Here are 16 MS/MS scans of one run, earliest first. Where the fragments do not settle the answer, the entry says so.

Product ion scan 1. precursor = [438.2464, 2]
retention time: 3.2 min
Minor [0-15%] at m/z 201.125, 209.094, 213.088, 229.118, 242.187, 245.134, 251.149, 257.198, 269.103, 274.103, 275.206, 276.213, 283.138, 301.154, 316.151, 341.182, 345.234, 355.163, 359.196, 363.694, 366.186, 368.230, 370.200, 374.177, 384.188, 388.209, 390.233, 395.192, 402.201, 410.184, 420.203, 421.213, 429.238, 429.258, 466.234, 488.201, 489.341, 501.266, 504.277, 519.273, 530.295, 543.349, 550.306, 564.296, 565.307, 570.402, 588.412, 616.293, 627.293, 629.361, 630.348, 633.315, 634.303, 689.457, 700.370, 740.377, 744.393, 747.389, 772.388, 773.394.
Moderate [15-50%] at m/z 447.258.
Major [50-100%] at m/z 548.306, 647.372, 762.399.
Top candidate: LDVTGDKK (confidence 95%)
Elemental formula: C37H66N10O14
Matched intensity: 64%
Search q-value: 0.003
Order not shown by the fragments: none
Ion assignments:
ion	m/z
y2 +KK	275.206
y3 +D	390.233
y4 +G	447.258
y5 +T	548.306
y6 +V	647.372
y7 +D	762.399
b2 +LD	229.118
b4 +VT	429.238
y2-H2O	257.198
y5-H2O	530.295
y6-H2O	629.361
y6-NH3	630.348
y7-H2O	744.393
a2	201.125
internal-TGD	274.103
internal-DVT	316.151
internal-TGDK	402.201

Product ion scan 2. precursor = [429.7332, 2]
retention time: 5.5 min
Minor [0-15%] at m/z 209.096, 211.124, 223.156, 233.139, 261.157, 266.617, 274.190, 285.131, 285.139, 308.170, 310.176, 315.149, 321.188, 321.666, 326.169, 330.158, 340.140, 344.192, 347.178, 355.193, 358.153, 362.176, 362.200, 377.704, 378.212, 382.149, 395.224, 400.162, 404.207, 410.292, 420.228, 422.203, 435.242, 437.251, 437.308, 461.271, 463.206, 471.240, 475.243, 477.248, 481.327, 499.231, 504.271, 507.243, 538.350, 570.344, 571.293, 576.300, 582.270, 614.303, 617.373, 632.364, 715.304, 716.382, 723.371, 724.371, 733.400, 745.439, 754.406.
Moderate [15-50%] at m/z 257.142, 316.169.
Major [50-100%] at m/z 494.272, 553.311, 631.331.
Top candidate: NLHGYVR (confidence 60%)
Ion assignments:
ion	m/z
y2 +VR	274.190
y3 +Y	437.251
y4 +G	494.272
y5 +H	631.331
y5 2+	316.169
y3-NH3	420.228
y4-NH3	477.248
y5-NH3	614.303
b4-H2O	404.207
internal-LHG	308.170
internal-HGY	358.153

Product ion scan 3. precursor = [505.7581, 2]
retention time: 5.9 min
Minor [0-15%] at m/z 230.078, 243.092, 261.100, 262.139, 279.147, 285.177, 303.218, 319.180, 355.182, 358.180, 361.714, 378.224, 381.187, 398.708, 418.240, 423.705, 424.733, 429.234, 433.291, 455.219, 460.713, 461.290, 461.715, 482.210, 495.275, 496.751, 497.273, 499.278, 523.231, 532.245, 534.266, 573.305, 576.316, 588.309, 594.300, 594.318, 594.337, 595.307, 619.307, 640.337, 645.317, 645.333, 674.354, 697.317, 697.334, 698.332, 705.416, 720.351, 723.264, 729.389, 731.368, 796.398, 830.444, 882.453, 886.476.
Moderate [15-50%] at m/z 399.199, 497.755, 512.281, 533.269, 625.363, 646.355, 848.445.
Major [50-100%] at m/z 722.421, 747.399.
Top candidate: QC[+57.0215]PIIHDK (confidence 98%)
Elemental formula: C43H71N13O13S
Matched intensity: 42%
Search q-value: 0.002
Order not shown by the fragments: D7-K8
Ion assignments:
ion	m/z
y2 +DK	262.139
y3 +H	399.199
y4 +I	512.281
y5 +I	625.363
y6 +P	722.421
y6 2+	361.714
y7 +C[+57.0215]	882.453
y3-H2O	381.187
b4-NH3	482.210
b5-H2O	594.300
b6-H2O	731.368
b7-H2O 2+	423.705
a2	261.100
precursor-H2O 2+	496.751
internal-PIIH	461.290
internal-PIIHD	576.316

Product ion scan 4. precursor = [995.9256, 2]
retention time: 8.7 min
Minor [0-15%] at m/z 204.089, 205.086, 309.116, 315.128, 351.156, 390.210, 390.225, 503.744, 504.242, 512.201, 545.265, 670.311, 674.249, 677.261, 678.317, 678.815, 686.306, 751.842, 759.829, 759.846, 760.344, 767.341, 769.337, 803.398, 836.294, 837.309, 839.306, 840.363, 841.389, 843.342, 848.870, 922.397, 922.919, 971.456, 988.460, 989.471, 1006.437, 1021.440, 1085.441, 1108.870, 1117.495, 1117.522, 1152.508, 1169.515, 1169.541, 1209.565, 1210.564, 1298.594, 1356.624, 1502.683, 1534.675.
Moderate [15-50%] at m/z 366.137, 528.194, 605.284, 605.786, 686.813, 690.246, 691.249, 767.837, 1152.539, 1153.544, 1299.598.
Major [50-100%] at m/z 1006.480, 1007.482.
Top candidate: unidentified

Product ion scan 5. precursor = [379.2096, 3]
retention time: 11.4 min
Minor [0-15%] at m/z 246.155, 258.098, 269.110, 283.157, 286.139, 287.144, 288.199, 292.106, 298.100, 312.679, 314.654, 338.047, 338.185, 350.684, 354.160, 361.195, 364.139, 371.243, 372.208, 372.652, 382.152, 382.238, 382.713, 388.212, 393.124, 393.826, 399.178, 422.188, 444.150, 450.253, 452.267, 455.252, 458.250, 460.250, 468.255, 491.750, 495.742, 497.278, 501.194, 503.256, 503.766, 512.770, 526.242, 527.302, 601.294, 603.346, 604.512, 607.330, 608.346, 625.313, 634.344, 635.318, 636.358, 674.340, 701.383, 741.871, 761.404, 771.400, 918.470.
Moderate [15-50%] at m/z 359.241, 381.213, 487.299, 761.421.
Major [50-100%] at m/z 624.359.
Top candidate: INFHHQLAR (confidence 95%)
Elemental formula: C51H78N18O12
Matched intensity: 42%
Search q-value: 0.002
Order not shown by the fragments: I1-F3, A8-R9
Ion assignments:
ion	m/z
y2 +AR	246.155
y3 +L	359.241
y4 +Q	487.299
y5 +H	624.359
y6 +H	761.421
y6 2+	381.213
y5-NH3	607.330
y8-NH3 2+	503.256
internal-NFH	399.178

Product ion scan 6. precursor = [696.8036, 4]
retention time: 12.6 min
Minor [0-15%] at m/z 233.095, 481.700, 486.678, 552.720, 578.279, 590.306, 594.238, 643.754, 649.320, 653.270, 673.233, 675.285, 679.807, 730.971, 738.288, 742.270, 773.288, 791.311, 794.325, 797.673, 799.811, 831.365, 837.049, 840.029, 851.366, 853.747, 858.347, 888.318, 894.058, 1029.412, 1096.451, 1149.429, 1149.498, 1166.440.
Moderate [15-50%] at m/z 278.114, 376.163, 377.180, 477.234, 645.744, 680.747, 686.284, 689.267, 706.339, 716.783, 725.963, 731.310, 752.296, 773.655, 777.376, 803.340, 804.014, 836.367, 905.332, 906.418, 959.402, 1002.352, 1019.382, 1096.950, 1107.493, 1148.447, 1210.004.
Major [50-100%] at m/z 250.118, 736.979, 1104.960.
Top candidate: unassigned

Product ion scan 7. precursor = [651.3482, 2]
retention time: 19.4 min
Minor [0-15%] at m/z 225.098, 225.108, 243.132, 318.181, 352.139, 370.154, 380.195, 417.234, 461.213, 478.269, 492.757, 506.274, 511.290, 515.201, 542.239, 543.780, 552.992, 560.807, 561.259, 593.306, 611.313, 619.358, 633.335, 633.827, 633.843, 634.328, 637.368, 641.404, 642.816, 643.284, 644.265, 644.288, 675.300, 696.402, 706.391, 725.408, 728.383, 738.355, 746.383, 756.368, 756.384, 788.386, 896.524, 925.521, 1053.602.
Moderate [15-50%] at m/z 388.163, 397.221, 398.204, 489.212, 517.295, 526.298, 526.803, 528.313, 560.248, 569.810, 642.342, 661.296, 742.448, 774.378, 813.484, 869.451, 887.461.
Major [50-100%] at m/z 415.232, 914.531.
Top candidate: YAHTTTVLPNGK (confidence 55%)
Ion assignments:
ion	m/z
y3 +NGK	318.181
y4 +P	415.232
y5 +L	528.313
y11 2+	569.810
b6	675.300
b7 +V	774.378
b8 +L	887.461
b9 2+ +P	492.757
y4-H2O	397.221
y4-NH3	398.204
y5-NH3	511.290
y11-H2O 2+	560.807
b7-H2O	756.368
b8-H2O	869.451
a7	746.383
precursor-H2O 2+	642.342

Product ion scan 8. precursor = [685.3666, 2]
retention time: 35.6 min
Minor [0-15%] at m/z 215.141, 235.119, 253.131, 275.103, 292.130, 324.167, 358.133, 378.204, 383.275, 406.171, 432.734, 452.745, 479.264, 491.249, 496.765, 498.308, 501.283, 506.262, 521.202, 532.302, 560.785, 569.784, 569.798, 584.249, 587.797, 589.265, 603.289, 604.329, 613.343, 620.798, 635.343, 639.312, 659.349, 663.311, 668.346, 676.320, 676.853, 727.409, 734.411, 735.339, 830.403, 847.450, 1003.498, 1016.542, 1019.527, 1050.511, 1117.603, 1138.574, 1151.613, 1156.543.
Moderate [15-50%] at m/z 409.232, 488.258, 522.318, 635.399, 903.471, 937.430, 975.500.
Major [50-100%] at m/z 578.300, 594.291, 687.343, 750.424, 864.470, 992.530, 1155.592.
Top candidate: no reliable match

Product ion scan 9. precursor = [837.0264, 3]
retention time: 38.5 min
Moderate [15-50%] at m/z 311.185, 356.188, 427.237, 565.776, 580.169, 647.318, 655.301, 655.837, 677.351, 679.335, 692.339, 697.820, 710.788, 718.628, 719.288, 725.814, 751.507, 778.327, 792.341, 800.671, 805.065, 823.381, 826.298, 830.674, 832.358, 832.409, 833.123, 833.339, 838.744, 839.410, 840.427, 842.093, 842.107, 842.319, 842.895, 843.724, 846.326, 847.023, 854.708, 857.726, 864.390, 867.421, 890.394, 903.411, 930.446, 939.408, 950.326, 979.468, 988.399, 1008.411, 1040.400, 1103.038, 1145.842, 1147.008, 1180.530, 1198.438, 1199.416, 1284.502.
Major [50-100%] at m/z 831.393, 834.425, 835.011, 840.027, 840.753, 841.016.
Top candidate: unidentified

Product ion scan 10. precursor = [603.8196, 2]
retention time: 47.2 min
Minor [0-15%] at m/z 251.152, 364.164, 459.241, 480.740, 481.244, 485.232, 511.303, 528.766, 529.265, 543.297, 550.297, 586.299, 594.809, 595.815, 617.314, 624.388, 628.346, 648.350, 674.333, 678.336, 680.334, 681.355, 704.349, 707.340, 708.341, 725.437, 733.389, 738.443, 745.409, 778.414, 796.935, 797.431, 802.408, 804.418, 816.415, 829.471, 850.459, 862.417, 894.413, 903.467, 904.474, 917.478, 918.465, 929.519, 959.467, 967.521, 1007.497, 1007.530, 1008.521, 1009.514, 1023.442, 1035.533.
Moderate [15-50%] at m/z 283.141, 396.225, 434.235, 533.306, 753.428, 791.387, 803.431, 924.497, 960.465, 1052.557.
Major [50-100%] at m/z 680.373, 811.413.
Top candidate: GPQIMFVGTTR (confidence 98%)
Elemental formula: C53H87N15O15S
Matched intensity: 43%
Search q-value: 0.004
Order not shown by the fragments: G1-P2, G8-R11
Ion assignments:
ion	m/z
y4	434.235
y5 +V	533.306
y6 +F	680.373
y7 +M	811.413
y8 +I	924.497
y9 +Q	1052.557
b3 +GPQ	283.141
b4 +I	396.225
b6 +MF	674.333
y9-NH3	1035.533
precursor-H2O 2+	594.809
internal-PQIMF	617.314

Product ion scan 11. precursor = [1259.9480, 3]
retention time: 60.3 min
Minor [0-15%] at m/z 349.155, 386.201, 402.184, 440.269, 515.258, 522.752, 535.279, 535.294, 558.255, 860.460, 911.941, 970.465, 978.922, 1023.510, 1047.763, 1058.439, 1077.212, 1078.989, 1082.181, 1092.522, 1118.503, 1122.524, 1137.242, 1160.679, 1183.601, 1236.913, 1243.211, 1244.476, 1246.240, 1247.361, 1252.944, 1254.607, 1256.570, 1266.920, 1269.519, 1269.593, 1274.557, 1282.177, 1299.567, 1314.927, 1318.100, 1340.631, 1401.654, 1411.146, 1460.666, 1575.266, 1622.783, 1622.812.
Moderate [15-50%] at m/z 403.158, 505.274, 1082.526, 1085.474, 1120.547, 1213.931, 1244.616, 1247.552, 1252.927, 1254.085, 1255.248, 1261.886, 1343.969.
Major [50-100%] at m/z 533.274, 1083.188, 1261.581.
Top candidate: not identified

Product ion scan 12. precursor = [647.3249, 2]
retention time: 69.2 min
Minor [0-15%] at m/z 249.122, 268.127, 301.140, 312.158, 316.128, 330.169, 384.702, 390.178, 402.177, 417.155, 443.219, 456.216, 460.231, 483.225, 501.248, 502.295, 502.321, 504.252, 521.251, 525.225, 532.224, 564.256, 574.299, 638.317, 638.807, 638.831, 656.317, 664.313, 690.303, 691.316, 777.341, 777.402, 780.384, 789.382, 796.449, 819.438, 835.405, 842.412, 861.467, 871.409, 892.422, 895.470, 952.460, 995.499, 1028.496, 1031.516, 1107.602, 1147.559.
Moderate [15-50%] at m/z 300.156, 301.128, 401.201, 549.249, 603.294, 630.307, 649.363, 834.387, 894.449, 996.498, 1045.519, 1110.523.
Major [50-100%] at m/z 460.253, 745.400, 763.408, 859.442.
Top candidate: FTWNVWPSTR (confidence 70%)
Ion assignments:
ion	m/z
y4	460.253
y6 +VW	745.400
y7 +N	859.442
y8 +W	1045.519
b2 +FT	249.122
b4 +WN	549.249
b6 +VW	834.387
y4-NH3	443.219
y7-NH3	842.412
y8-NH3	1028.496
b4-NH3	532.224
b5-H2O	630.307
a4	521.251
precursor-H2O 2+	638.317
precursor-NH3 2+	638.807
internal-TWN	402.177
internal-TWNV	501.248
Further peaks fit a co-eluting peptide: ALDTMNFDVLR [z=2] - b3 300.156, b4 401.201, y4 502.295, y5 649.363, y6 763.408, y7 894.449, y8 995.499, y9 1110.523

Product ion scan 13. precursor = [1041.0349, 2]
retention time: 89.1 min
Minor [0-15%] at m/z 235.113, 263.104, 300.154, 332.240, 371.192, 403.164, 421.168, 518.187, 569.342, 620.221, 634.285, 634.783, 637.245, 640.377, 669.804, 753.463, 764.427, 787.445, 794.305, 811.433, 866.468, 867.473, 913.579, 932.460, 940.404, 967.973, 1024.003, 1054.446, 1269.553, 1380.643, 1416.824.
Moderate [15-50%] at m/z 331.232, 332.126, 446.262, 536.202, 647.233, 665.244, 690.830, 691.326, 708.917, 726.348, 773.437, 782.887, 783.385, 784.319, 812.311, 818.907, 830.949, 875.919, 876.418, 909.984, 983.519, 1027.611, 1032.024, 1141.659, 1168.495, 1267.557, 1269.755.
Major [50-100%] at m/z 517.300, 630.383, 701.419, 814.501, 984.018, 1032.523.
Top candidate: YSTEDSNSRNLIAILEQK (confidence 35%)
Ion assignments:
ion	m/z
y4	517.300
y5 +I	630.383
y6 +A	701.419
y7 +I	814.501
b11	1267.557
b11 2+	634.285
b12 +I	1380.643
b12 2+	690.830
b13 2+ +A	726.348
b14 2+ +I	782.887
b17 2+ +LEQ	967.973
b6-H2O	665.244
precursor-H2O 2+	1032.024
precursor-NH3 2+	1032.523
internal-LEQ	371.192
b11 2+ isotope	634.783
b12 2+ isotope	691.326
b14 2+ isotope	783.385

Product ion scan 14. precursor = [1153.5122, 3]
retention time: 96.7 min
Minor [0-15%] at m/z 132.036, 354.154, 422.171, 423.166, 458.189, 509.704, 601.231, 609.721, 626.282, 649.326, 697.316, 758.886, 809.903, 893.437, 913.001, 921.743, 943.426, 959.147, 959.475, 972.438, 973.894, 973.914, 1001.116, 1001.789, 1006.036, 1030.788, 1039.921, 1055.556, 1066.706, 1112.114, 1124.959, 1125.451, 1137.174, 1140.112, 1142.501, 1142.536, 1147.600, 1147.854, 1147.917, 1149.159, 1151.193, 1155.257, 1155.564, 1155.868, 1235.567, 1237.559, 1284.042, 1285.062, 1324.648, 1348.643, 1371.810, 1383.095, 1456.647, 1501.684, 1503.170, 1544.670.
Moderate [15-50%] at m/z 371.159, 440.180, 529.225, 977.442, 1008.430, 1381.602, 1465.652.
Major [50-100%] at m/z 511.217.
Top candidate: not identified

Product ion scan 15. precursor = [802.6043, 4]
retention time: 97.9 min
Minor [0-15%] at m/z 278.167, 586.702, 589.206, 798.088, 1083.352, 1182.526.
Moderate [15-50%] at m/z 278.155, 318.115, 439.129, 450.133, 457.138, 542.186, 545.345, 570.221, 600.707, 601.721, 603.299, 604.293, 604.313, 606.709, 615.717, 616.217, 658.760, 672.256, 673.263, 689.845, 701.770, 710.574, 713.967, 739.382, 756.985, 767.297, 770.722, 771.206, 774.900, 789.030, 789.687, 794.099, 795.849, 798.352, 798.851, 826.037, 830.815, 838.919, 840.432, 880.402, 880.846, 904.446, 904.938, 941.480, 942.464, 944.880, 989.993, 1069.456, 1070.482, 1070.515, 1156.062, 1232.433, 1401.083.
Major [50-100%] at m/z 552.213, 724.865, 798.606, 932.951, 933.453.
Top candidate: none found

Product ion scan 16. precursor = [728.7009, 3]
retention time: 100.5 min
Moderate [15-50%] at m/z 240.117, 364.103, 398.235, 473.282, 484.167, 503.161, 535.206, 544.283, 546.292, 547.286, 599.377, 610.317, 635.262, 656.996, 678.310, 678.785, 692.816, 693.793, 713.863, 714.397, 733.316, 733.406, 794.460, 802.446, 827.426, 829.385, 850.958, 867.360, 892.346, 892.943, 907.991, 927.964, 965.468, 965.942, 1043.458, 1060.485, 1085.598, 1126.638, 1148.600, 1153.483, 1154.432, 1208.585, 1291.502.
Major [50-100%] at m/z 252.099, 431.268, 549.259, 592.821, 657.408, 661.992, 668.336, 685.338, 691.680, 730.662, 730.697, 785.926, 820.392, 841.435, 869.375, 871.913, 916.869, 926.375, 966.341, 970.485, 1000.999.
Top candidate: no reliable match

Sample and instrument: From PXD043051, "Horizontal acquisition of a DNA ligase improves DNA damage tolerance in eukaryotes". The sample material stems from Adineta vaga. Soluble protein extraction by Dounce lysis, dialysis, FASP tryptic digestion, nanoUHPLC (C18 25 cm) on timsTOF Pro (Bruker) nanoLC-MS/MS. Recorded for this sample: material: whole animal soluble protein extract. Proteolysis: trypsin. Data acquired on timsTOF Pro.